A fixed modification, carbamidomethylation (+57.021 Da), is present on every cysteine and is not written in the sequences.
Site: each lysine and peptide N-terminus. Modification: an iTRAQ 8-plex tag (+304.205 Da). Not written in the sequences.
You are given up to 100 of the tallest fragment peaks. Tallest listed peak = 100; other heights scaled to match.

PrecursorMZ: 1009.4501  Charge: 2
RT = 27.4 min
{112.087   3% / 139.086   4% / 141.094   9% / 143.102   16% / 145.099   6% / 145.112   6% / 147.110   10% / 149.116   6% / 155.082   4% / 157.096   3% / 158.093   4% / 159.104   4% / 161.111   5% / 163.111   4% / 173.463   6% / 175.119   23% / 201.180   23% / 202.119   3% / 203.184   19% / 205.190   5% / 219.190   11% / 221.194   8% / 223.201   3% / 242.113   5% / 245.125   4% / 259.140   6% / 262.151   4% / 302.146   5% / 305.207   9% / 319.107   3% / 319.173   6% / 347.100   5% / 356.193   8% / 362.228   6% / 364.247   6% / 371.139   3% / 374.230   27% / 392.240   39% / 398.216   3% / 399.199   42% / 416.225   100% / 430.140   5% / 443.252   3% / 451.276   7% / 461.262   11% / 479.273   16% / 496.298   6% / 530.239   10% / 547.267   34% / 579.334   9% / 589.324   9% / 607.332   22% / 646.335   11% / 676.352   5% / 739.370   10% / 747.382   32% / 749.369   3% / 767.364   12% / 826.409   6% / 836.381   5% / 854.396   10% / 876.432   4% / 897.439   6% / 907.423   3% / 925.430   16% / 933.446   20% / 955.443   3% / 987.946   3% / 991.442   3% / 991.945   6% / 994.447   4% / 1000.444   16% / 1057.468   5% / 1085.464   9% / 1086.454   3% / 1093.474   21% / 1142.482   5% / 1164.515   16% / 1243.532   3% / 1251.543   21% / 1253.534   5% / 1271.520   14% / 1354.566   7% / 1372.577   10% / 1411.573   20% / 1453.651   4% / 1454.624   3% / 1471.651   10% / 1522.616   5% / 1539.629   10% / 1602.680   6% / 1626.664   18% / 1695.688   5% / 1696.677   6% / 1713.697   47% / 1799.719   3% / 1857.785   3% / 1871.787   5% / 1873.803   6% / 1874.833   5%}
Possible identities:
1. SSQCSACGETVMPGSR	99%
Mods: only the fixed ones
Theoretical neutral mass: 2016.8970 Da
Mass error: -5.6 ppm
Cleavages seen: 15 of 15
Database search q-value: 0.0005
Peptide ends: one end was not made by the enzyme
What each peak is:
416.225,y4
399.199,y4-NH3
392.240,b1
547.267,y5
747.382,y7
175.119,y1
607.332,b3
1093.474,y10
1251.543,y12
1411.573,y13
933.446,y9
1626.664,y15
479.273,b2
1164.515,y11
1000.444,precursor-H2O^2
925.430,b6
1271.520,b9
767.364,b4
461.262,b2-H2O
646.335,y6
854.396,b5
739.370,a4
1372.577,b10
530.239,y5-NH3
1471.651,b11
1539.629,y14
1085.464,b7
579.334,a3
589.324,b3-H2O
451.276,a2
1354.566,b10-H2O
319.173,y3
1602.680,b12
897.439,a6
364.247,a1
347.100,internal CGE
242.113,internal PGS
836.381,b5-H2O
1057.468,a7
1142.482,b8
1522.616,y14-NH3
302.146,y3-NH3
1253.534,b9-H2O
1453.651,b11-H2O
155.082,internal PG
876.432,y8
158.093,y1-NH3
245.125,y2-NH3
262.151,y2
398.216,y4-H2O
907.423,b6-H2O
1454.624,b11-NH3
319.107,internal CSA
1243.532,a9
112.087,immonium R-NH3

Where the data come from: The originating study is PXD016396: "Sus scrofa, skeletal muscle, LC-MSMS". The sample is from Sus scrofa domesticus. Muscle lysed in SDS/urea buffer with PMSF, reduced with TCEP, alkylated with iodoacetamide, trypsin digested, iTRAQ 8-plex labelled, pooled and fractionated; nano-LC-MS/MS on an Orbitrap instrument. Proteolytic enzyme: trypsin. Instrument: Orbitrap Fusion, HCD.